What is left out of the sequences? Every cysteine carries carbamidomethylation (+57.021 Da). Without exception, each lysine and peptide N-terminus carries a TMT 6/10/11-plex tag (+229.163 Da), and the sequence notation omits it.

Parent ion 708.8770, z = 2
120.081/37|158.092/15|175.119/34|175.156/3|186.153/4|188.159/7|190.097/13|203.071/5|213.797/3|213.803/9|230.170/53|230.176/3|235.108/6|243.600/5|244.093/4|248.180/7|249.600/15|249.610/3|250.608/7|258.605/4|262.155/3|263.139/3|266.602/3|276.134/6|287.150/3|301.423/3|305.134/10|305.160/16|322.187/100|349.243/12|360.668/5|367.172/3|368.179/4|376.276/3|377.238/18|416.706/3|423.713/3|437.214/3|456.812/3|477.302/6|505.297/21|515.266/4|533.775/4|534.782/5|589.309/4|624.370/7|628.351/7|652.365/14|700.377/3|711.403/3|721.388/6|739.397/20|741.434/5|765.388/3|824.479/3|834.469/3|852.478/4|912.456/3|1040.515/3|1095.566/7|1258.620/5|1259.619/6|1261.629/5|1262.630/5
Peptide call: FQFSLQDFR
Confidence in the match: very strong, 99%
Could also be: n/a
Mods: only the fixed ones
Monoisotopic mass: 1415.7400 Da
Precursor mass error: -0.4 ppm
Matched intensity: 68%
Bonds covered: 8 of 8
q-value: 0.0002
Precursor neutral mass: 1415.739 Da
Order not fixed by the main ion series: none
Ion assignments:
322.19 y_2
230.17 tag ion
120.08 imm. F
175.12 y_1
505.30 b_2
739.40 b_4
377.24 b_1
305.16 y_2-NH3
158.09 y_1-NH3
652.37 b_3
349.24 a_1
1095.57 b_7
624.37 a_3
721.39 b_4-H2O
477.30 a_2
235.11 int FS
276.13 int QF
852.48 b_5
244.09 int QD
1040.52 y_8
711.40 a_4
834.47 b_5-H2O
765.39 y_6
437.21 y_3
912.46 y_7

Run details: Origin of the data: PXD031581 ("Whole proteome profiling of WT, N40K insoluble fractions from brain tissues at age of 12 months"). The material is from Mus musculus. The sample: run type: fraction series; material: hippocampus; time: 12 months of age; extract: RIPA-insoluble fraction (8 M urea, 2% SDS); tmt mix: wild type and N40K transgenic; fraction: 28. Proteins were subjected to digestion with trypsin. The mass spectrometer used was Q Exactive HF, with HCD as the fragmentation method.